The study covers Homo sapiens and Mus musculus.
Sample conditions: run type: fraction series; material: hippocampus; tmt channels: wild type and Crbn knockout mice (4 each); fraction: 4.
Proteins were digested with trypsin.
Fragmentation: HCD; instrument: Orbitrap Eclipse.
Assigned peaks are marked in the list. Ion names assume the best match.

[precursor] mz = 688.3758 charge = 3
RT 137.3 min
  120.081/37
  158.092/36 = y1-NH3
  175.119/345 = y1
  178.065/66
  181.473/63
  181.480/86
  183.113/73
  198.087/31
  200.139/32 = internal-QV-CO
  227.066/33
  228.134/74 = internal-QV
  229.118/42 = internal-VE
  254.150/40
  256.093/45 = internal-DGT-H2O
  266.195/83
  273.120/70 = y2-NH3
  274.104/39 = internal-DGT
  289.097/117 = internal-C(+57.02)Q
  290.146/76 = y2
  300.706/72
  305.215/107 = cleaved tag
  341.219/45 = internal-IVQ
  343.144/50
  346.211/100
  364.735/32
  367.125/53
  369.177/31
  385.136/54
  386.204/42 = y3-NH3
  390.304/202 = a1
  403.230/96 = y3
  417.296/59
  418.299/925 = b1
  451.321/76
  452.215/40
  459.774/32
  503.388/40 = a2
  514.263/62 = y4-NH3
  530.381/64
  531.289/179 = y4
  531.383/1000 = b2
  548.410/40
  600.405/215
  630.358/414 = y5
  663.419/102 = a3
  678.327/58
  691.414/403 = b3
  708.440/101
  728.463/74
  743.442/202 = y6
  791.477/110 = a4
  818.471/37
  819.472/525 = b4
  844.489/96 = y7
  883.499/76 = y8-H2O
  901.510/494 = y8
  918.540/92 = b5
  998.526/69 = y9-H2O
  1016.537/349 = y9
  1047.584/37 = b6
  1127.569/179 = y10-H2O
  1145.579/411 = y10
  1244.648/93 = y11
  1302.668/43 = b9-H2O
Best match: (+304.21)-ILC(+57.02)QVEDGTIVQLDR, probability 99%
Modified residues: a TMTpro tag on the N-terminus and carbamidomethylation on C3
Elemental formula: C82[13C]7H152N22[15N]2O29S
Calculated mass: 2062.1053 Da
Precursor mass error: +0.1 ppm
Bond coverage: 14 of 14
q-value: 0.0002
Neutral mass: 2062.106 Da
Stretches of unproven order: none